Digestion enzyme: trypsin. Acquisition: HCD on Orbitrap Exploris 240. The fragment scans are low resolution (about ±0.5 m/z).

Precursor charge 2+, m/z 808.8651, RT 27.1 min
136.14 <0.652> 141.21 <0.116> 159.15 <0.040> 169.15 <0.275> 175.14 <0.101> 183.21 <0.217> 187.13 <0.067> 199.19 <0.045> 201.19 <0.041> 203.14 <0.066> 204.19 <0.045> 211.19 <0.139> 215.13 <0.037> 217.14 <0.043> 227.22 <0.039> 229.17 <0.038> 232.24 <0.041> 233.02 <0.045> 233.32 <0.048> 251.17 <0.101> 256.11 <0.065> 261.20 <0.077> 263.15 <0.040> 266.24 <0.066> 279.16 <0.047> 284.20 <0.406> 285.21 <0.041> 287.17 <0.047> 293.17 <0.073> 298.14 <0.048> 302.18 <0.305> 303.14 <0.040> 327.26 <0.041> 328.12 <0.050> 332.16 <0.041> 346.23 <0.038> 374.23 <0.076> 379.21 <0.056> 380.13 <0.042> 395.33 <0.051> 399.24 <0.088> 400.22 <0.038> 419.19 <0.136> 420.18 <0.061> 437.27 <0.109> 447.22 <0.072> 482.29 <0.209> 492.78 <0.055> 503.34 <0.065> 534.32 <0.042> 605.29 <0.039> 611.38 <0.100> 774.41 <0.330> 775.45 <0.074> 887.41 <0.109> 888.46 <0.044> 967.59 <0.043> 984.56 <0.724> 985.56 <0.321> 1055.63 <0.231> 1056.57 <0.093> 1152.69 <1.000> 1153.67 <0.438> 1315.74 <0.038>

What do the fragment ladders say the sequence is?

Neutral precursor mass: 1615.716 Da, from m/z 808.8651 at charge 2+.

Here is the y series, read from the C-terminus and starting from water plus a proton (19.018):
y1 175.14: +156.12 = R
y2 232.24: +57.10 = G
y3 395.33: +163.09 = Y
y4 482.29: +86.96 = S
y5 611.38: +129.09 = E
y6 774.41: +163.03 = Y
y7 887.41: +113.00 = L/I
y8 984.56: +97.15 = P
y9 1055.63: +71.07 = A
y10 1152.69: +97.06 = P
y11 1315.74: +163.05 = Y
From the last y ion to the intact peptide (MH+): 300.98 = perhaps D + W (order unknown)

Start at 1.007 (a proton) and follow the b series from the N-terminus:
b 187.13: +186.12 = perhaps W, or A + D, or E + G, or S + V (order unknown)
b 302.18: +115.05 = D

Sequence with mass gaps: [186.12 Da]DYPAPLYESYGR. L = Leu or Ile.

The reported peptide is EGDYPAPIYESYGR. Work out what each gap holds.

EG accounts for the 186.12 gap (calc. 186.064).
Peptide mass: 1615.715 Da (calculated).

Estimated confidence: confident
Ions assigned: 1152.69 = y10 | 984.56 = y8 | 136.14 = imm Y | 1153.67 = y10 13C | 284.20 = b3-H2O | 774.41 = y6 | 985.56 = y8 13C | 302.18 = b3 | 169.15 = b2-H2O | 1055.63 = y9 | 482.29 = y4 | 887.41 = y7 | 437.27 = a4 | 175.14 = y1 | 611.38 = y5 | 1056.57 = y9 13C | 775.45 = y6 13C | 447.22 = b4-H2O | 187.13 = b2 | 492.78 = y8++ | 395.33 = y3 | 888.46 = y7 13C | 967.59 = y8-NH3 | 534.32 = a5 | 232.24 = y2 | 159.15 = a2 | 605.29 = a6 | 1315.74 = y11 | 215.13 = y2-NH3